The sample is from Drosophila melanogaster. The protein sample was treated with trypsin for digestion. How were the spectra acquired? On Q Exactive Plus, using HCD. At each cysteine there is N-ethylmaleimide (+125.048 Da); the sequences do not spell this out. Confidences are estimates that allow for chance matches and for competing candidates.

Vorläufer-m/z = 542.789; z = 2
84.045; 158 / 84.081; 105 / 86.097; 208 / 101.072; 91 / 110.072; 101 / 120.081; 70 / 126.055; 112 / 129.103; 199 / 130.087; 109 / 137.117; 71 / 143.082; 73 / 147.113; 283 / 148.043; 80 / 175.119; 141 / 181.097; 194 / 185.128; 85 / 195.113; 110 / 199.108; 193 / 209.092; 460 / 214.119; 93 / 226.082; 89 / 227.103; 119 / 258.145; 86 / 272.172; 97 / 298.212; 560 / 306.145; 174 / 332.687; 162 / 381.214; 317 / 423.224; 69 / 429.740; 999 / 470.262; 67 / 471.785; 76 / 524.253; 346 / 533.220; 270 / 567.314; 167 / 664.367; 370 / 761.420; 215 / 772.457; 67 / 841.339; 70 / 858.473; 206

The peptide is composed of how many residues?
10 residues long.

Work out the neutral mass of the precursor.
(m/z − 1.00728) × 2 = 1083.563 Da.

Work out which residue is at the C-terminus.
That is lysine (K).

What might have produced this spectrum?
EPPPPPPPEK
Confidence: 99%

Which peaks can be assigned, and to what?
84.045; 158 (E-H2O immonium) / 84.081; 105 (K-NH3 immonium) / 86.097; 208 (unknown) / 101.072; 91 (unknown) / 110.072; 101 (unknown) / 120.081; 70 (unknown) / 126.055; 112 (unknown) / 129.103; 199 (y(1)-H2O) / 130.087; 109 (y(1)-NH3) / 137.117; 71 (unknown) / 143.082; 73 (unknown) / 147.113; 283 (y(1)) / 148.043; 80 (unknown) / 175.119; 141 (unknown) / 181.097; 194 (unknown) / 185.128; 85 (unknown) / 195.113; 110 (internal PP) / 199.108; 193 (a(2)) / 209.092; 460 (b(2)-H2O) / 214.119; 93 (unknown) / 226.082; 89 (unknown) / 227.103; 119 (b(2)) / 258.145; 86 (y(2)-H2O) / 272.172; 97 (unknown) / 298.212; 560 (unknown) / 306.145; 174 (b(3)-H2O) / 332.687; 162 (y(6)(2+)) / 381.214; 317 (y(7)(2+)) / 423.224; 69 (unknown) / 429.740; 999 (y(8)(2+)) / 470.262; 67 (y(4)) / 471.785; 76 (unknown) / 524.253; 346 (unknown) / 533.220; 270 (unknown) / 567.314; 167 (y(5)) / 664.367; 370 (y(6)) / 761.420; 215 (y(7)) / 772.457; 67 (unknown) / 841.339; 70 (unknown) / 858.473; 206 (y(8))

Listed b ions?
b2.

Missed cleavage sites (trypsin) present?
Count: 0.

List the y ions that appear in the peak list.
y1, y4, y5, y6, y7 and y8.

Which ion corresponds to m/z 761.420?
The ion observed at m/z 761.420 is y(7). It represents the last 7 residues (PPPPPEK), charge 1+.